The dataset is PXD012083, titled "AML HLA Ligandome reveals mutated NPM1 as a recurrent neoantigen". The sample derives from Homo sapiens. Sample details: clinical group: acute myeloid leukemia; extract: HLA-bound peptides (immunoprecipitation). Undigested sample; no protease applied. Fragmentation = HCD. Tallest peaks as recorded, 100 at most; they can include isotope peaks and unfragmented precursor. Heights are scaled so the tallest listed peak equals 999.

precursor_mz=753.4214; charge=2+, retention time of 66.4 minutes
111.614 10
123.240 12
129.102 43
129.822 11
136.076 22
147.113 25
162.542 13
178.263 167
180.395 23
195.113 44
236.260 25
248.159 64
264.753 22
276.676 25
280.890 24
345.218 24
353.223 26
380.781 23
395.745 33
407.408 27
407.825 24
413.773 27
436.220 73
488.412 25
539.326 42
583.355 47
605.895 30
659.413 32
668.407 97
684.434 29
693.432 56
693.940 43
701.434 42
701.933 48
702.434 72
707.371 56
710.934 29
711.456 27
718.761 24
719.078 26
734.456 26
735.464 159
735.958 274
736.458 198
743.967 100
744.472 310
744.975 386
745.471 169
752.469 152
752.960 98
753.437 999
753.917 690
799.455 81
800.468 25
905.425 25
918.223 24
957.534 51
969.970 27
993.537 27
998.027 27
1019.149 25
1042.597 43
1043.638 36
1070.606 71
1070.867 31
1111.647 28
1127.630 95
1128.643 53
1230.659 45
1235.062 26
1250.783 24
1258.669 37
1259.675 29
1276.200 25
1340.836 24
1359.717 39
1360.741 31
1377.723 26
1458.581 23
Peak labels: y1-H2O 129.102, y1 147.113, y2 248.159, b3-H2O 353.223, y4 436.220, b6 684.434, y7 707.371, b7 799.455, b9 957.534, b10 1070.606, b11 1127.630, b11+i 1128.643, y12-H2O 1230.659, b12 1258.669, b12+i 1259.675, b13 1359.717
Sequences that fit: {"RTLTIVDTGIGMTK": "50%", "RTLTLVDTGIGMTK": "50%"}
I/L variants: identical fragment masses.